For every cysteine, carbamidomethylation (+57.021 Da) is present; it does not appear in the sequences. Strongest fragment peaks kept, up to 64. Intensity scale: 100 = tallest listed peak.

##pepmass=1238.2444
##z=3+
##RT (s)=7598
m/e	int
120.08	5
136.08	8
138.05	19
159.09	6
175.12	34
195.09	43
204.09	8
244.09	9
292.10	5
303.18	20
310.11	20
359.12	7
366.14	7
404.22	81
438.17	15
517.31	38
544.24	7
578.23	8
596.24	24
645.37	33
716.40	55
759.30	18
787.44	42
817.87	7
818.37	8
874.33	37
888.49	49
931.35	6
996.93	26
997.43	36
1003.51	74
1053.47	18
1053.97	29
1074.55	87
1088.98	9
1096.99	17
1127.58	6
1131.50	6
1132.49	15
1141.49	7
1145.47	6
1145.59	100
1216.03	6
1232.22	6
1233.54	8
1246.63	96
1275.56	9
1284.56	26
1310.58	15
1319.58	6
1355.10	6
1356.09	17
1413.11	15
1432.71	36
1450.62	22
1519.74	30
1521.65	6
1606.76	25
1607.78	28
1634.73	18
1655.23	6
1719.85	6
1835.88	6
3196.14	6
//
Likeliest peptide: GHDQSAYDGKDYIALNEDLSSWTAADTAAQITQR as its M+1 isotope
Certainty: 0.90
Could also be: none
Molecular formula: C158H239N45O59 | Intensity explained: 89% | Backbone bonds with an ion: 26 of 33 | Precursor neutral mass: 3711.711 Da (M+1 peak) | Residues the ladder does not order: G1-H2, S5-A6, K10-I13, N16-D18
Peak assignments:
1145.59 y11
1246.63 y12
1074.55 y10
404.22 y3
1003.51 y9
716.40 y6
888.49 y8
195.09 b2
787.44 y7
517.31 y4
874.33 b8
997.43 b18(2+) 13C
1432.71 y13
175.12 y1
645.37 y5
1519.74 y14
1053.97 b19(2+) 13C
1607.78 y15 13C
996.93 b18(2+)
1606.76 y15
596.24 b6
1450.62 b13
310.11 b3
303.18 y2
1053.47 b19(2+)
759.30 b7
1634.73 b15
1096.99 b20(2+)
438.17 b4
1310.58 b24-H2O(2+)
244.09 int(DQ)
1275.56 b23-NH3(2+)
818.37 b15(2+) 13C
1233.54 b22(2+)
136.08 imm. Y
578.23 b6-H2O
359.12 int(NED)
817.87 b15(2+)
1127.58 y11-H2O
1719.85 y16
1521.65 b14
1355.10 b25(2+)
1131.50 b21-H2O(2+)
1319.58 b24(2+)
1232.22 precursor-NH3(3+)
159.09 imm. W
931.35 b9
292.10 b3-H2O

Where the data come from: Source organism: Homo sapiens. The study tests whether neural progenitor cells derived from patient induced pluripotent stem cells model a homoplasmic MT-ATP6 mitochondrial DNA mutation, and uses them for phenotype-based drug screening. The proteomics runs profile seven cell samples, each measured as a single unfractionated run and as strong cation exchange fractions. Cell proteome digests analysed on a Q Exactive Plus, either as one unfractionated run or after strong cation exchange (SCX) peptide fractionation. Spectra were acquired by HCD fragmentation.